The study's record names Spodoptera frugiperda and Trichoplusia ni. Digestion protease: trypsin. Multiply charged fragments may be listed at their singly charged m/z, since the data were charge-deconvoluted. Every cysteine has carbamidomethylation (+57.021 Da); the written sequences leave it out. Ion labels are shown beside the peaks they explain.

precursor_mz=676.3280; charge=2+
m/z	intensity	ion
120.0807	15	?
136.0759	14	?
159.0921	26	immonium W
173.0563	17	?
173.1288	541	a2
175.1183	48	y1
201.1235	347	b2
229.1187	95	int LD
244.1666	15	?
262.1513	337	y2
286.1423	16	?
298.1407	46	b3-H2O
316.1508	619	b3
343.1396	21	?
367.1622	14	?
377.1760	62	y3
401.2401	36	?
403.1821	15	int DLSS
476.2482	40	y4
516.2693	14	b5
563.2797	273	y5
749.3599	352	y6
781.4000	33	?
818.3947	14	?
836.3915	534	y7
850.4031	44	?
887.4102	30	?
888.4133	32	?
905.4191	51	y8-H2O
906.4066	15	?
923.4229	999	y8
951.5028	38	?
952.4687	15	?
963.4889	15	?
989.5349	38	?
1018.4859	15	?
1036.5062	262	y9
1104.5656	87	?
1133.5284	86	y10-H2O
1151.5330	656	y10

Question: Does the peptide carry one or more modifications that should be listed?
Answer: No, none to report.

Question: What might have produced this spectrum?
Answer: SLDLSSWSVDSR
Match confidence: 99%

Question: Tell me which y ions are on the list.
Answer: y1, y2, y3, y4, y5, y6, y7, y8, y9 and y10.

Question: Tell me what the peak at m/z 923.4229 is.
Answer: m/z 923.4229 is labelled y8, which refers to the last 8 residues (SSWSVDSR), charge 1+.

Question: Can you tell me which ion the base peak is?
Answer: What appears at m/z 923.4229 is y8, namely the last 8 residues (SSWSVDSR), charge 1+.

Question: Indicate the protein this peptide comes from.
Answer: Rho guanine nucleotide exchange factor 10-like protein isoform X1 (LOC118269092, A0A9R0E510, Spodoptera frugiperda), residues 1099 to 1110 (not unique: other genes encoding it, 2).